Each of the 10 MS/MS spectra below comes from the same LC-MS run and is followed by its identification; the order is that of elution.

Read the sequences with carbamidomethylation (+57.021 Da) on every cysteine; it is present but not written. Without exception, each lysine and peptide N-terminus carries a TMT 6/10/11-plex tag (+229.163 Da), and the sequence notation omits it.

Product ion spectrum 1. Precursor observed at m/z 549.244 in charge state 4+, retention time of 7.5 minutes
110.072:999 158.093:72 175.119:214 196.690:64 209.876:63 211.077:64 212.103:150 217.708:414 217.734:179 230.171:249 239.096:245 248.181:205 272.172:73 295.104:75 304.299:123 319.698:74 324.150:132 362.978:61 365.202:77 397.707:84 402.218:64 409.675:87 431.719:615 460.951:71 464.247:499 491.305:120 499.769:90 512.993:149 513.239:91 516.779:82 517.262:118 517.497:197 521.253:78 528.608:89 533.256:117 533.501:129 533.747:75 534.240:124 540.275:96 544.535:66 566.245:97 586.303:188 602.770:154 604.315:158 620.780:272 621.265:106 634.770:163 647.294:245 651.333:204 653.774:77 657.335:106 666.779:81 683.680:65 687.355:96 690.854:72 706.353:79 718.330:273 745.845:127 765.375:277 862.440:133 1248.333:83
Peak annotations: {"491.305": "y2", "651.333": "y3", "765.375": "y4", "862.440": "y5", "431.719": "y5 2+", "653.774": "y8 2+", "604.315": "b4", "666.779": "b9 2+", "586.303": "b4-H2O", "687.355": "b5-CH4SO", "110.072": "H immonium", "230.171": "tag ion"}
Proposed sequence: EASSM[Oxidation]HCM[Oxidation]HPNCKD
Certainty: 90%
Also possible: none in contention

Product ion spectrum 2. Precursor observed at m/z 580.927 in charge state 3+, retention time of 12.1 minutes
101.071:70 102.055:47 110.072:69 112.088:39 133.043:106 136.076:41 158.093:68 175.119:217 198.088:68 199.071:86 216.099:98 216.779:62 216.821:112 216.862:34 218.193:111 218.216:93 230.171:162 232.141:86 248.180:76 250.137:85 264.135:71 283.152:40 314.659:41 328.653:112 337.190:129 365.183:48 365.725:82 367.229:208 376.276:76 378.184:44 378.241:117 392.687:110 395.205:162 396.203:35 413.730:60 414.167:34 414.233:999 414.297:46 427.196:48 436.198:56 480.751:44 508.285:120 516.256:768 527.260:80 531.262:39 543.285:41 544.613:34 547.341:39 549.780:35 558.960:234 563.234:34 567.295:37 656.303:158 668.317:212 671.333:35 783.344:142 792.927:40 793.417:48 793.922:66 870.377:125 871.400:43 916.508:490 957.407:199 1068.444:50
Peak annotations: {"175.119": "y1", "232.141": "y2", "395.205": "y3", "508.285": "y4", "668.317": "y5", "783.344": "y6", "870.377": "y7", "957.407": "y8", "367.229": "b1", "527.260": "b2", "264.135": "b2 2+", "656.303": "b3", "328.653": "b3 2+", "392.687": "b4 2+", "871.400": "b5", "436.198": "b5 2+", "158.093": "y1-NH3", "378.184": "y3-NH3", "1068.444": "y9-NH3", "427.196": "b5-H2O 2+", "101.071": "Q immonium", "102.055": "E immonium", "110.072": "H immonium", "112.088": "R-NH3 immonium", "133.043": "C(cam) immonium", "136.076": "Y immonium", "230.171": "tag ion"}
Proposed sequence: HCEQSSDCIYGR
Certainty: 99%
Also possible: none in contention

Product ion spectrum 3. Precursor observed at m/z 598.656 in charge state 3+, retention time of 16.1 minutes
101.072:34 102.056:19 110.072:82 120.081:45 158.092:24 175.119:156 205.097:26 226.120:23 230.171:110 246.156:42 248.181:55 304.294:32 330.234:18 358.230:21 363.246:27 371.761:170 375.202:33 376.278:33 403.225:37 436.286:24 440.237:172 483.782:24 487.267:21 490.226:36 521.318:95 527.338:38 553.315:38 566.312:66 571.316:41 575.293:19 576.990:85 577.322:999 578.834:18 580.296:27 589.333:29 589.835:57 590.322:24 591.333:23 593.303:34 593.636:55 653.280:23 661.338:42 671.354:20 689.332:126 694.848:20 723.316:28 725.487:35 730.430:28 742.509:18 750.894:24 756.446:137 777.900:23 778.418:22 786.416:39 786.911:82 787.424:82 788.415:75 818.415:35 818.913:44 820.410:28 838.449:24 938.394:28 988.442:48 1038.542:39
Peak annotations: {"175.119": "y1", "742.509": "y4", "371.761": "y4 2+", "436.286": "y5 2+", "553.315": "y7 2+", "689.332": "b4", "158.092": "y1-NH3", "725.487": "y4-NH3", "363.246": "y4-NH3 2+", "521.318": "y7-CH4SO 2+", "988.442": "b7-CH4SO", "661.338": "a4", "577.322": "precursor-CH4SO 3+", "101.072": "Q immonium", "102.056": "E immonium", "230.171": "tag ion"}
Proposed sequence: SQEDM[Oxidation]SEPLKR
Certainty: 90%
Also possible: none in contention

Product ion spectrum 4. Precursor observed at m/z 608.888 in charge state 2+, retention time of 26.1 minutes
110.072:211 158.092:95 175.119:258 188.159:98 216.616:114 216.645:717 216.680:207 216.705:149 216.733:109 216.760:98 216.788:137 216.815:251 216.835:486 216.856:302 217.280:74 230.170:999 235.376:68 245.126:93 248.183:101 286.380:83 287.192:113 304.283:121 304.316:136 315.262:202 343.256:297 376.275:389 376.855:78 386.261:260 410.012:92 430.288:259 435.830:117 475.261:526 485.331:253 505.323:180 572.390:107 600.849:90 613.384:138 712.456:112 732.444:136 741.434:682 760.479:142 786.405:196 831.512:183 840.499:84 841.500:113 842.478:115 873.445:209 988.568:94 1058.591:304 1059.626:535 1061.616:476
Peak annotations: {"376.275": "y1", "505.323": "y2", "732.444": "y4", "831.512": "y5", "287.192": "b1", "386.261": "b2", "485.331": "b3", "613.384": "b4", "712.456": "b5", "841.500": "b6", "230.170": "tag ion"}
Proposed sequence: GVVQVEK
Certainty: 99%
Also possible: none in contention

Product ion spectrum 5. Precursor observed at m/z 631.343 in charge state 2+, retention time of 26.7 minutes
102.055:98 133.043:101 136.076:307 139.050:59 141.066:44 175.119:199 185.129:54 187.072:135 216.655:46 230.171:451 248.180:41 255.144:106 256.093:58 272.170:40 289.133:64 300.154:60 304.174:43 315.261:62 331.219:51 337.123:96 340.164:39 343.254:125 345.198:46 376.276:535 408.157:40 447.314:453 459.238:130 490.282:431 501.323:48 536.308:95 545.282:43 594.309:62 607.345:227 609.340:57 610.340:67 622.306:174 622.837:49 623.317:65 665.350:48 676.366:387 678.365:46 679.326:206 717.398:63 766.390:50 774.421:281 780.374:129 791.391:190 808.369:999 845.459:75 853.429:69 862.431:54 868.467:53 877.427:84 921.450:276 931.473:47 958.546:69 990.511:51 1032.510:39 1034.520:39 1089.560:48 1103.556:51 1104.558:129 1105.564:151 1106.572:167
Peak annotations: {"175.119": "y1", "272.170": "y2", "545.282": "y4", "931.473": "y8", "331.219": "b1", "501.323": "b3", "717.398": "b5", "877.427": "b6", "990.511": "b7", "255.144": "y2-NH3", "622.837": "precursor-NH3 2+", "102.055": "E immonium", "133.043": "C(cam) immonium", "230.171": "tag ion"}
Proposed sequence: TGISECLPR
Certainty: 90%
Also possible: none in contention

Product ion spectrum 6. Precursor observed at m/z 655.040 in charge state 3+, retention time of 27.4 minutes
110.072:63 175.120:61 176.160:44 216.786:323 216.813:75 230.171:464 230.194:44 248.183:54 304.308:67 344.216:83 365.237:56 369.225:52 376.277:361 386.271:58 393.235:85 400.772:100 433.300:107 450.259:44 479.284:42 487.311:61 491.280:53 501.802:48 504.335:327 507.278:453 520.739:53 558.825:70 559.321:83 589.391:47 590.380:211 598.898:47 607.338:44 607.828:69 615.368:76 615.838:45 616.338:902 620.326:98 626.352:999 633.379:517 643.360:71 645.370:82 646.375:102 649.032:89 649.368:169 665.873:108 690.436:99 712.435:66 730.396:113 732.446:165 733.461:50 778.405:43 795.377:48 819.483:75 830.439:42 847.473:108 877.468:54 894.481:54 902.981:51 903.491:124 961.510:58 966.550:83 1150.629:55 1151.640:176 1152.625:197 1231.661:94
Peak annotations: {"376.277": "y1", "504.335": "y2", "633.379": "y3", "732.446": "y4", "847.473": "y5", "961.510": "y6", "386.271": "b1", "365.237": "b4 2+", "501.802": "b7 2+", "558.825": "b8 2+", "1231.661": "b9", "616.338": "b9 2+", "665.873": "b10 2+", "730.396": "b11 2+", "487.311": "y2-NH3", "615.368": "y3-H2O", "830.439": "y5-NH3", "712.435": "b4-NH3", "607.338": "b9-H2O 2+", "607.828": "b9-NH3 2+", "649.032": "precursor-H2O 3+", "649.368": "precursor-NH3 3+", "230.171": "tag ion", "559.321": "b8 2+ 13C"}
Proposed sequence: RPVFVSSNDVEQK
Certainty: 99%
Also possible: none in contention

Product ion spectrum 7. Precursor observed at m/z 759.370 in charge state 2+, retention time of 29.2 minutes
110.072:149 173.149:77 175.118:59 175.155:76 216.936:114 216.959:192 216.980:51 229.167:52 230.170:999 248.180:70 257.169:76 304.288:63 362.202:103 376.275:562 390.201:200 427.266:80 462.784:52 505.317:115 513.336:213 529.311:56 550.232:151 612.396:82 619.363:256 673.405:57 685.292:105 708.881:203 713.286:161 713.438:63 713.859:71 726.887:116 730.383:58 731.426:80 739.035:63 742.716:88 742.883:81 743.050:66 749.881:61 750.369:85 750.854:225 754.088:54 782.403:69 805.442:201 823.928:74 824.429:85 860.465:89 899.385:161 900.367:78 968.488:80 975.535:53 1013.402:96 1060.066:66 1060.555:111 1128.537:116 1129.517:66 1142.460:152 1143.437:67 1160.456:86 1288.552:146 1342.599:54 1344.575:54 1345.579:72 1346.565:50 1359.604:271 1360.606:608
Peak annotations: {"376.275": "y1", "505.317": "y2", "619.363": "y3", "805.442": "y4", "1128.537": "y6", "390.201": "b1", "550.232": "b2", "713.286": "b3", "899.385": "b4", "1142.460": "b6", "362.202": "a1", "685.292": "a3", "750.369": "precursor-H2O 2+", "750.854": "precursor-NH3 2+", "230.170": "tag ion"}
Proposed sequence: CCYWNEK
Certainty: 99%
Also possible: none in contention

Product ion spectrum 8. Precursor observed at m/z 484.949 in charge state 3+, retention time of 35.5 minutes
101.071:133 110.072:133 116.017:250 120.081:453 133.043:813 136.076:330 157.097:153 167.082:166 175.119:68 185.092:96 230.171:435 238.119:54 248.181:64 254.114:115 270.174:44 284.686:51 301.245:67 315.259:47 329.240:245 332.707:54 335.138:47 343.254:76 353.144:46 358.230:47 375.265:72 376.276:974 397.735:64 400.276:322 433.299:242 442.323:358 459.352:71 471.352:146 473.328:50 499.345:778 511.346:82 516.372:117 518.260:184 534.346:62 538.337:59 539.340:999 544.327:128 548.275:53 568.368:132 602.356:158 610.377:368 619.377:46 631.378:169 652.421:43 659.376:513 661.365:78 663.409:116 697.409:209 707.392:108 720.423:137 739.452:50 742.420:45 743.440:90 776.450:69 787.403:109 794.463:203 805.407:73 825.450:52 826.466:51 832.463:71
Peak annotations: {"376.276": "y1", "539.340": "y2", "270.174": "y2 2+", "610.377": "y3", "697.409": "y4", "794.463": "y5", "397.735": "y5 2+", "343.254": "b1", "400.276": "b2", "499.345": "b3", "659.376": "b4", "776.450": "y5-H2O", "825.450": "b6-H2O", "315.259": "a1", "471.352": "a3", "631.378": "a4", "157.097": "internal-GV", "167.082": "internal-PS-H2O", "185.092": "internal-PS", "133.043": "C(cam) immonium", "136.076": "Y immonium", "230.171": "tag ion"}
Proposed sequence: IGVCPSAYK
Certainty: 99%
Also possible: none in contention

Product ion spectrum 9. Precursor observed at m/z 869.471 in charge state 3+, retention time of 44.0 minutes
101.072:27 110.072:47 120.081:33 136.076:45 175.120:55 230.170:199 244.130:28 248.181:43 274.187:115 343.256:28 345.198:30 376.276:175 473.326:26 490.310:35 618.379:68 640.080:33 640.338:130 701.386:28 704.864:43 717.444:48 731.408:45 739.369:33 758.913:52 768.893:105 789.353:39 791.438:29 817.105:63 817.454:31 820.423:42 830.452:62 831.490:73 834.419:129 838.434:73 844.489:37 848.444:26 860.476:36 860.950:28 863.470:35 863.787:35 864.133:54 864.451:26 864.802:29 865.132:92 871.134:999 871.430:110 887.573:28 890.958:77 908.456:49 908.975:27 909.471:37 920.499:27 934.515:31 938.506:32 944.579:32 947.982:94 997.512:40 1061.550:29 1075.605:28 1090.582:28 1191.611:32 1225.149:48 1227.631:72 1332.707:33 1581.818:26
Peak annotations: {"376.276": "y1", "791.438": "y4", "920.499": "y5", "1090.582": "y7", "938.506": "y12 2+", "343.256": "b1", "731.408": "b4", "701.386": "b8 2+", "758.913": "b9 2+", "863.470": "precursor-H2O 3+", "863.787": "precursor-NH3 3+", "101.072": "Q immonium", "110.072": "H immonium", "120.081": "F immonium", "230.170": "tag ion"}
Proposed sequence: LEQMPSKEDAVEHFMK
Certainty: 90%
Also possible: none in contention

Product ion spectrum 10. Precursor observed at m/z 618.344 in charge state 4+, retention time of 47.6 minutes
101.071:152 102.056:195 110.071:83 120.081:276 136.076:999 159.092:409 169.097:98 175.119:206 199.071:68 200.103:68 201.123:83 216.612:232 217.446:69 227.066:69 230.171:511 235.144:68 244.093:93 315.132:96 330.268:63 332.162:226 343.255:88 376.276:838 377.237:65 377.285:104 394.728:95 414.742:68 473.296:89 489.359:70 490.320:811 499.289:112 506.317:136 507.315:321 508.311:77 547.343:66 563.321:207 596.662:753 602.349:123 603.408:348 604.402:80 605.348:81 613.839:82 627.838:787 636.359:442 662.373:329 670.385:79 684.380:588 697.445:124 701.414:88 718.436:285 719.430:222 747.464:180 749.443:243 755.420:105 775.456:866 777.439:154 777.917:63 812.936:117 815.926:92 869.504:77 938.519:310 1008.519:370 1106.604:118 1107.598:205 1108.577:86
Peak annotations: {"376.276": "y1", "718.436": "y4", "377.237": "b1", "490.320": "b2", "603.408": "b3", "869.504": "b5", "499.289": "b6 2+", "563.321": "b7 2+", "627.838": "b8 2+", "684.380": "b9 2+", "812.936": "b11 2+", "473.296": "y2-NH3", "701.414": "y4-NH3", "414.742": "y5-H2O 2+", "1107.598": "b7-H2O", "613.839": "precursor-H2O 4+", "315.132": "internal-AQD", "101.071": "Q immonium", "102.056": "E immonium", "110.071": "H immonium", "120.081": "F immonium", "159.092": "W immonium", "230.171": "tag ion"}
Proposed sequence: FLLHEQQELWAQDLNK
Certainty: 98%
Also possible: none in contention

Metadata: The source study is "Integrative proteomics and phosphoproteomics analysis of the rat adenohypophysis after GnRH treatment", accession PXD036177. The sample derives from Rattus norvegicus. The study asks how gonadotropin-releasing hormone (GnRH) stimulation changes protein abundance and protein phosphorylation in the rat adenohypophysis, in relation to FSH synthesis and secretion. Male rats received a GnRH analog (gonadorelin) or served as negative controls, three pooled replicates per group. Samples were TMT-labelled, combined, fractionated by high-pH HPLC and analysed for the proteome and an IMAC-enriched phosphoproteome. Conditions of this sample: material: adenohypophysis; multiplexed conditions: negative control and GnRH (gonadorelin) treated. The digesting enzyme was trypsin. Run on Q Exactive HF, fragmented with HCD.